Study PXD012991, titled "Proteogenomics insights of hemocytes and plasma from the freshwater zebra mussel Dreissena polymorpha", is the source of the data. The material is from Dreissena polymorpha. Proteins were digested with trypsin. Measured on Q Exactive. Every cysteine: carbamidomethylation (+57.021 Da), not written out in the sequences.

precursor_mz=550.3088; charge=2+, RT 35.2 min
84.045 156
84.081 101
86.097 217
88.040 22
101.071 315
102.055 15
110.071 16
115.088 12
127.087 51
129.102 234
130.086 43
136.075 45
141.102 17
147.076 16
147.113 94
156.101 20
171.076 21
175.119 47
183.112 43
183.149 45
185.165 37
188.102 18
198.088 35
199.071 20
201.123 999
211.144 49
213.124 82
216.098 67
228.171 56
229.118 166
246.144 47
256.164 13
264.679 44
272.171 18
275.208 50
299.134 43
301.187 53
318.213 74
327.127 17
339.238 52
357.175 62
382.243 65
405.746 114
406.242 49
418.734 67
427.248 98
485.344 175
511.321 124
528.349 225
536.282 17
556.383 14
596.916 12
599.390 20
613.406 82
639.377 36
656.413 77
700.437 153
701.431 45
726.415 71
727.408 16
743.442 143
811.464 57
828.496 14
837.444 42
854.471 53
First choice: DIQSGAPLK[Carbamyl]K
Match confidence: 90%
Modified residues: carbamylation on K9 | Precursor mass error: -0.3 ppm | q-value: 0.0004 | Protein's organism: Dreissena polymorpha | Observed mass: 1098.603 Da | Residues whose order the peaks leave open: D1-I2, P7-L8
Identified fragments: 84.045 Imm-Q-NH3, 84.081 Imm-K-NH3, 86.097 Imm-L/I, 88.040 a1, 101.071 Imm-Q, 129.102 y1-H2O, 130.086 y1-NH3, 147.113 y1, 183.149 int. PL-CO, 188.102 int. QS-CO, 198.088 int. QS-H2O, 201.123 a2, 211.144 int. PL, 216.098 int. QS, 229.118 b2, 301.187 y2-NH3, 318.213 y2, 357.175 b3, 382.243 int. PLK[Carbamyl], 427.248 y8-H2O++, 511.321 y4-NH3, 528.349 y4, 599.390 y5, 639.377 y6-NH3, 656.413 y6, 726.415 y7-NH3, 743.442 y7, 854.471 y8-NH3